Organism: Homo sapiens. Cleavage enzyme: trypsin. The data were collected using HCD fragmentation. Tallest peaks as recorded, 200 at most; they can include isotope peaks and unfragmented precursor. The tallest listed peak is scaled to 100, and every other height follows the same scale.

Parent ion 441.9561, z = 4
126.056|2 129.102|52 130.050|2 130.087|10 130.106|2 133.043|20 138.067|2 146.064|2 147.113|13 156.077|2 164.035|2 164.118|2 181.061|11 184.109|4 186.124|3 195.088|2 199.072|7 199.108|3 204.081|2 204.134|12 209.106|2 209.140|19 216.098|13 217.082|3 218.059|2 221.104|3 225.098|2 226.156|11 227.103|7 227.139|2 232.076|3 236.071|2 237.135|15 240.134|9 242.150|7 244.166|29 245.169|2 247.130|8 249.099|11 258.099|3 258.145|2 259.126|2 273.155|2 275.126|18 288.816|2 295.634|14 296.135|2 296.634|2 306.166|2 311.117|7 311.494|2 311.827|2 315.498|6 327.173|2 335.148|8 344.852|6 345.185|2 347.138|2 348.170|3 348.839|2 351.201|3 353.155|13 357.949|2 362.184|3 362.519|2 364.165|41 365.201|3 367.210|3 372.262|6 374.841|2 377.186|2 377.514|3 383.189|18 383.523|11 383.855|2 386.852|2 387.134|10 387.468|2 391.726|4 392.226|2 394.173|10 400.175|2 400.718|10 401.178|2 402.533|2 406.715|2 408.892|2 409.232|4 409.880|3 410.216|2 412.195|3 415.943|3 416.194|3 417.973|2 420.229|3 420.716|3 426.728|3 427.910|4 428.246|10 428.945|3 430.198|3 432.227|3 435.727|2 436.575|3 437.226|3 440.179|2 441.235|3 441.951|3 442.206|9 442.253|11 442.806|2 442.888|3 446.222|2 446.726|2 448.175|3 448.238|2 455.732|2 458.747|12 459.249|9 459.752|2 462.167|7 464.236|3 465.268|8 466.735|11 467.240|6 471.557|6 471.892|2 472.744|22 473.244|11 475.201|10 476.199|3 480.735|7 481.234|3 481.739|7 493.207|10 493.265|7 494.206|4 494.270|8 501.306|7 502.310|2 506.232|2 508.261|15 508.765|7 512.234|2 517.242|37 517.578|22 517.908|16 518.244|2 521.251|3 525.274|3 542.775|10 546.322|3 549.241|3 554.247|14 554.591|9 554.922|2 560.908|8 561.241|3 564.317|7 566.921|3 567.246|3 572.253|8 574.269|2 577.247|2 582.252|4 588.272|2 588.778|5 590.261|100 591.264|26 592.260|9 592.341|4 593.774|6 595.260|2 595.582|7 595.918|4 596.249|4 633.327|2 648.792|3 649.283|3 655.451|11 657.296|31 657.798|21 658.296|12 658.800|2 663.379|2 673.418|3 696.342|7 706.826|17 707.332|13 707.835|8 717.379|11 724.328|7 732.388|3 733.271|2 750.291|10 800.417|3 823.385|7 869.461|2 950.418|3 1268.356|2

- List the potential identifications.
  - SQHVGARAHAC[+57.0215]PEC[+57.0215]GK (confidence 99%)

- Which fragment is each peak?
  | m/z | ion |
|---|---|
| 129.102 | y1-H2O |
| 130.087 | y1-NH3 |
| 130.106 | y1-H2O isotope |
| 133.043 | C(cam) immonium |
| 147.113 | y1 |
| 186.124 | y2-H2O |
| 199.072 | b2-NH3 |
| 199.108 | int(PE-CO) |
| 204.081 | int(AC[+57.0215]-CO) |
| 204.134 | y2 |
| 209.106 | int(AH) |
| 209.140 | int(HV-CO) |
| 216.098 | b2 |
| 218.059 | int(C[+57.0215]G) |
| 227.103 | int(PE) |
| 232.076 | int(AC[+57.0215]) |
| 237.135 | int(HV) |
| 295.634 | y5^2 |
| 296.135 | y5^2 isotope |
| 315.498 | b9^3 |
| 335.148 | b3-H2O |
| 347.138 | y3-NH3 |
| 353.155 | b3 |
| 364.165 | y3 |
| 387.134 | int(C[+57.0215]PE) |
| 464.236 | b9-NH3^2 |
| 471.557 | y13^3 |
| 471.892 | y13^3 isotope |
| 472.744 | b9^2 |
| 473.244 | b9^2 isotope |
| 475.201 | y4-H2O |
| 493.207 | y4 |
| 508.261 | b10^2 |
| 508.765 | b10^2 isotope |
| 517.242 | y14^3 |
| 517.578 | y14^3 isotope |
| 517.908 | y14^3 2nd isotope |
| 518.244 | y14^3 3rd isotope |
| 572.253 | y5-H2O |
| 588.272 | b11^2 |
| 590.261 | y5 |
| 591.264 | y5 isotope |
| 657.296 | y12^2 |
| 657.798 | y12^2 isotope |
| 658.296 | y12^2 2nd isotope |
| 658.800 | y12^2 3rd isotope |
| 706.826 | y13^2 |
| 707.332 | y13^2 isotope |
| 707.835 | y13^2 2nd isotope |
| 733.271 | y6-NH3 |
| 750.291 | y6 |

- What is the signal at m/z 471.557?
  m/z 471.557 = y13^3; the last 13 residues (VGARAHACPECGK), charge 3+.

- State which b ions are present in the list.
  b2, b3, b9, b10 and b11.

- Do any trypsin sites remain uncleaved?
  1 found, after R7.

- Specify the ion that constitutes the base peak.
  mz=590.261; ion=y5; description=the last 5 residues (PECGK), charge 1+